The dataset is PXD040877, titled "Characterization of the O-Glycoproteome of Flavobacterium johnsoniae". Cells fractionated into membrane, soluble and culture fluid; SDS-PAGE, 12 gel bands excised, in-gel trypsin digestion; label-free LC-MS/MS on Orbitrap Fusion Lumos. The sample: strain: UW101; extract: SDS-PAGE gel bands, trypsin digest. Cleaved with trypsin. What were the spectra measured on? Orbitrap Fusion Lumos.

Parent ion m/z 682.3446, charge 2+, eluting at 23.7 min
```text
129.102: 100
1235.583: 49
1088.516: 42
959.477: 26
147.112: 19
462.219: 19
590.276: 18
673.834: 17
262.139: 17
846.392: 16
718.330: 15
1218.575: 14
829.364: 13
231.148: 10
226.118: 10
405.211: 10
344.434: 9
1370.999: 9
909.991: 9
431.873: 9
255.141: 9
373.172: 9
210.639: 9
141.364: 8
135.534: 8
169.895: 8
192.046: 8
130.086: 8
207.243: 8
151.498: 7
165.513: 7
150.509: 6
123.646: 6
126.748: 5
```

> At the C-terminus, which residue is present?
The residue is lysine (K).

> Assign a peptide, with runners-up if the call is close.
KFEIQQQAEDK - high, 99%

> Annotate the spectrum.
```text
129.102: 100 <y1-18>
1235.583: 49 <y10>
1088.516: 42 <y9>
959.477: 26 <y8>
147.112: 19 <y1>
462.219: 19 <y4>
590.276: 18 <y5>
673.834: 17 <parent-17^2>
262.139: 17 <y2>
846.392: 16 <y7>
718.330: 15 <y6>
1218.575: 14 <unknown>
829.364: 13 <y7-17>
231.148: 10 <unknown>
226.118: 10 <unknown>
405.211: 10 <b3>
344.434: 9 <unknown>
1370.999: 9 <unknown>
909.991: 9 <unknown>
431.873: 9 <unknown>
255.141: 9 <unknown>
373.172: 9 <y3-18>
210.639: 9 <unknown>
141.364: 8 <unknown>
135.534: 8 <unknown>
169.895: 8 <unknown>
192.046: 8 <unknown>
130.086: 8 <y1-17>
207.243: 8 <unknown>
151.498: 7 <unknown>
165.513: 7 <unknown>
150.509: 6 <unknown>
123.646: 6 <unknown>
126.748: 5 <unknown>
```

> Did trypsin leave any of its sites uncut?
No cut occurred after K1, so the count is 1.